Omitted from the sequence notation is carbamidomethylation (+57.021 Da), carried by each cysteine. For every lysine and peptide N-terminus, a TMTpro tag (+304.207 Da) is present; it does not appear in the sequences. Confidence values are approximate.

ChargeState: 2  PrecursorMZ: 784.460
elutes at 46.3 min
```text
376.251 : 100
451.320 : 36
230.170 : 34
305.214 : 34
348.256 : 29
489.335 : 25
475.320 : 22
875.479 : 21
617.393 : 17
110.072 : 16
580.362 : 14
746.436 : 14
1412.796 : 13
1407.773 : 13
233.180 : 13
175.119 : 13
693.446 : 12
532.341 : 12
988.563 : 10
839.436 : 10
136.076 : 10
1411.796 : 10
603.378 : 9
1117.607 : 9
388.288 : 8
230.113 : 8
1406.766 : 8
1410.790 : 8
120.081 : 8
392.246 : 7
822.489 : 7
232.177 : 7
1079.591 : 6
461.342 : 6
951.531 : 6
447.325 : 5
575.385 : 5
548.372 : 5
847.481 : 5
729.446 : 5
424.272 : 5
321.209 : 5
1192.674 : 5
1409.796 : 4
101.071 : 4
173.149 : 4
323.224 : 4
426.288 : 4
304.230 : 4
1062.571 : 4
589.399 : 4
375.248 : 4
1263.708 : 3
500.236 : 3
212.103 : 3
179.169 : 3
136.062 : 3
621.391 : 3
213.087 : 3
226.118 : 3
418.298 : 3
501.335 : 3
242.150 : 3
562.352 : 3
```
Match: ALQEEIEK, probability 45%; else ALQEIEEK, probability 30%
Explained peaks (best match): 451.320 -> y1; 580.362 -> y2; 693.446 -> y3; 822.489 -> y4; 951.531 -> y5; 1079.591 -> y6; 1192.674 -> y7; 376.251 -> b1; 489.335 -> b2; 617.393 -> b3; 746.436 -> b4; 875.479 -> b5; 988.563 -> b6; 1117.607 -> b7; 562.352 -> y2-H2O; 1062.571 -> y6-NH3; 348.256 -> a1; 461.342 -> a2; 589.399 -> a3; 847.481 -> a5; 242.150 -> LQ internal; 500.236 -> LQEE internal; 101.071 -> immonium Q; 305.214 -> intact tag

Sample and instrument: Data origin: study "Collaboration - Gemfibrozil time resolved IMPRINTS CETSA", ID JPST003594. The sample analysed here came from Homo sapiens. Sample details: strain: PC3; fraction: 5. Proteins were digested with trypsin. Acquired on Q Exactive with HCD.